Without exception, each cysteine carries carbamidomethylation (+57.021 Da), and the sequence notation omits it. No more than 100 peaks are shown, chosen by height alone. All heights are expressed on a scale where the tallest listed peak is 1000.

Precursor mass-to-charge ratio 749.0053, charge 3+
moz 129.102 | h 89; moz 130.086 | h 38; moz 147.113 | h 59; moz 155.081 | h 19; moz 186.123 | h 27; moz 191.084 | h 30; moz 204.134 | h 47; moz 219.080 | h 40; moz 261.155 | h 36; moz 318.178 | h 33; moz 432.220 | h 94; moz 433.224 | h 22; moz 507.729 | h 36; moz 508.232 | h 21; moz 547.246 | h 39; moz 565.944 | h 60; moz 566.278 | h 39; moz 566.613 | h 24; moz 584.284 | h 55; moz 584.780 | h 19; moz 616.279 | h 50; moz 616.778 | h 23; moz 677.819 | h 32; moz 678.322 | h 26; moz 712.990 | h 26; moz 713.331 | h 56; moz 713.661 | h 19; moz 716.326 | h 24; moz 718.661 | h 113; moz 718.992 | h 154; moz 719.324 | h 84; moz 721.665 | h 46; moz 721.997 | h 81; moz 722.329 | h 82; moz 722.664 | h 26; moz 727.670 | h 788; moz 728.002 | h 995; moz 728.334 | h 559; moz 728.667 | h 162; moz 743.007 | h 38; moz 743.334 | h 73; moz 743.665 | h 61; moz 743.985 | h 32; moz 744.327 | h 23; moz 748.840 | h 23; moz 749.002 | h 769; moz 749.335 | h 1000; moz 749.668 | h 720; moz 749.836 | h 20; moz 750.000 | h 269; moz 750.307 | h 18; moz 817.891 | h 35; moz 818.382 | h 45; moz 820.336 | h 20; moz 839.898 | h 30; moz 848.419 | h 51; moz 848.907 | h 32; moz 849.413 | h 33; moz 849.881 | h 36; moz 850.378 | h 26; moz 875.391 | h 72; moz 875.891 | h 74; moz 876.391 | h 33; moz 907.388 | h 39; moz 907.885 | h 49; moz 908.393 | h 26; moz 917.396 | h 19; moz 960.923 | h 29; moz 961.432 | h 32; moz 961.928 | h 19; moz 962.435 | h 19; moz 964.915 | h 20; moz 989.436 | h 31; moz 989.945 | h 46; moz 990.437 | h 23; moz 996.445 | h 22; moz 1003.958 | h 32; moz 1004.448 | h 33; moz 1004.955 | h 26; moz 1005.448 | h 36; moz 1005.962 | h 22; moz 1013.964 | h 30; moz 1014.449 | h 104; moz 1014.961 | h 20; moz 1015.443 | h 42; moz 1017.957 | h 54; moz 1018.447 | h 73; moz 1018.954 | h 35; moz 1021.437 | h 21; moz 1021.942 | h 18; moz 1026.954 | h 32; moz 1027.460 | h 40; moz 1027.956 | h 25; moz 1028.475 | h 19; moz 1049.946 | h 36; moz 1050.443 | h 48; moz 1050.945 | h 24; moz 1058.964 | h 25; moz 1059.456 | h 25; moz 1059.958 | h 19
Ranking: {"M(ox)ASEDNRAPSRPPTGDDGGGGGK": "90%"}
Theoretical neutral mass: 2243.9825 Da
Mass error: +5.1 ppm
Share of listed intensity explained: 77%
Species: Mus musculus
Residues the ladder does not order: M1-A2, S3-D5, N6-A8, P9-R11, T14-D16
What each peak is: 129.102 (y1-H2O); 130.086 (y1-NH3); 147.113 (y1); 155.081 (b2-CH4SO); 186.123 (y2-H2O); 191.084 (a2); 204.134 (y2); 219.080 (b2); 261.155 (y3); 318.178 (y4); 432.220 (y6); 433.224 (y6 13C); 507.729 (y12^2); 508.232 (y12^2 13C); 547.246 (y7); 616.279 (b11^2); 616.778 (b11^2 13C); 677.819 (y15^2); 678.322 (y15^2 13C); 713.331 (b13^2); 727.670 (precursor-CH4SO^3); 728.002 (precursor-CH4SO^3 13C); 728.334 (precursor-CH4SO^3 13C2); 728.667 (precursor-CH4SO^3 13C3); 743.334 (precursor-NH3^3); 743.665 (precursor-NH3^3 13C); 749.002 (precursor^3); 749.335 (precursor^3 13C); 749.668 (precursor^3 13C2); 750.000 (precursor^3 13C3); 839.898 (y18-NH3^2); 848.419 (y18^2); 849.881 (b16^2); 850.378 (b16^2 13C); 907.388 (b17^2); 907.885 (b17^2 13C); 908.393 (b17^2 13C2); 917.396 (y11); 996.445 (y12-H2O); 1005.448 (y21-NH3^2); 1013.964 (y21^2); 1014.449 (y12); 1021.437 (b21^2); 1021.942 (b21^2 13C); 1049.946 (b22^2); 1050.443 (b22^2 13C); 1050.945 (b22^2 13C2)

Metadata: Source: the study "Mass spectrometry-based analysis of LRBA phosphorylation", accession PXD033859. Sample from Mus musculus. Experimental condition: strain: HEK293T; extract: trypsin digest. The digestion used trypsin. MS instrument: Orbitrap Fusion Lumos.